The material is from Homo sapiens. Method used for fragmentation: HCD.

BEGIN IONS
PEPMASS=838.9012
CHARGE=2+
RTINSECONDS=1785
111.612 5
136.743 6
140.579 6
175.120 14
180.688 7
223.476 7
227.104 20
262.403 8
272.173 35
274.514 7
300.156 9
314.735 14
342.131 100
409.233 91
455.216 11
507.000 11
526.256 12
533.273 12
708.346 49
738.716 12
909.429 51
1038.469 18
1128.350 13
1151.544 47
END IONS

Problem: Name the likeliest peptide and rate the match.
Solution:
1. PEDLALESNPSDHPR: 0.99

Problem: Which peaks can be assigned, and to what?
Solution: [(342.131, "b3"), (409.233, "y3"), (909.429, "y8"), (708.346, "y6"), (1151.544, "y10"), (272.173, "y2"), (227.104, "b2"), (1038.469, "y9"), (175.120, "y1"), (526.256, "b5"), (455.216, "b4"), (300.156, "internal DLA")]

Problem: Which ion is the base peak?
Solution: m/z 342.131 is b3: the first 3 residues (PED), charge 1+.

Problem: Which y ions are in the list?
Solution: y1, y2, y3, y6, y8, y9 and y10.